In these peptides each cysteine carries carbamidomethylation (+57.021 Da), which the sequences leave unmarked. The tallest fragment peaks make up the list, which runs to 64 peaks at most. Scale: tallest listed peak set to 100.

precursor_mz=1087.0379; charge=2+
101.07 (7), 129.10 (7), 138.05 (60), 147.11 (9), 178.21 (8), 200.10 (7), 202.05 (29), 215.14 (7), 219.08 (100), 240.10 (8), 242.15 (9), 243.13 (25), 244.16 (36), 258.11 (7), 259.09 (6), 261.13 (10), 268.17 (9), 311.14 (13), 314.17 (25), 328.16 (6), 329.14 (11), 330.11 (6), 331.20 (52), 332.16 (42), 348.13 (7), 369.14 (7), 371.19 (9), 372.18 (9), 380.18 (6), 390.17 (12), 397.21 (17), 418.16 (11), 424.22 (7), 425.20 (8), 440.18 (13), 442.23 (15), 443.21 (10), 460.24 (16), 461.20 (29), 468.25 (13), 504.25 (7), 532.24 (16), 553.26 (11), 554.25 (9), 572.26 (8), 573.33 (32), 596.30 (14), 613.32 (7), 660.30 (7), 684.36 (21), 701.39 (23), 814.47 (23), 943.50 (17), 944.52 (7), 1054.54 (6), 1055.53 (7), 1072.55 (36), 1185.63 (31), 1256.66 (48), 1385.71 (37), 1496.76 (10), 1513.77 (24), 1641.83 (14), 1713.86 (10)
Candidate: AM[+15.9949]LEAQQEALEELQLESPK (99%)
Modified residues: oxidation on M2
Cleavages seen: 17 of 18
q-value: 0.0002
Observed mass: 2172.061 Da
Order taken from the database: A1-M2
Peak assignments:
101.07 7 immonium Q
129.10 7 y1-H2O
138.05 60 n/a
147.11 9 y1
178.21 8 n/a
200.10 7 int AQ
202.05 29 n/a
215.14 7 int LE-CO
219.08 100 b2
240.10 8 int QE-H2O
242.15 9 int LQ
243.13 25 int LE
244.16 36 y2
258.11 7 int QE
259.09 6 int EE
261.13 10 int M[+15.9949]L
268.17 9 b3-CH4SO
311.14 13 int EAQ-H2O
314.17 25 y3-NH3
328.16 6 int AQQ
329.14 11 int EAQ
330.11 6 n/a
331.20 52 y3
332.16 42 b3
348.13 7 n/a
369.14 7 n/a
371.19 9 int ELQ
372.18 9 int LEE
380.18 6 n/a
390.17 12 int M[+15.9949]LE
397.21 17 b4-CH4SO
418.16 11 n/a
424.22 7 n/a
425.20 8 n/a
440.18 13 n/a
442.23 15 y4-H2O
443.21 10 n/a
460.24 16 y4
461.20 29 b4
468.25 13 n/a
504.25 7 a5
532.24 16 b5
553.26 11 n/a
554.25 9 n/a
572.26 8 n/a
573.33 32 y5
596.30 14 b6-CH4SO
613.32 7 n/a
660.30 7 b6
684.36 21 y6-NH3
701.39 23 y6
814.47 23 y7
943.50 17 y8
944.52 7 n/a
1054.54 6 y9-H2O
1055.53 7 y9-NH3
1072.55 36 y9
1185.63 31 y10
1256.66 48 y11
1385.71 37 y12
1496.76 10 y13-NH3
1513.77 24 y13
1641.83 14 y14
1713.86 10 n/a

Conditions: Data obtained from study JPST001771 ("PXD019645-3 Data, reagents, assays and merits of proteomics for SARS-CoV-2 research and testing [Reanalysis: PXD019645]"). Sample conditions: material: cells. The proteins had been digested by trypsin. Instrument: Orbitrap Fusion Lumos.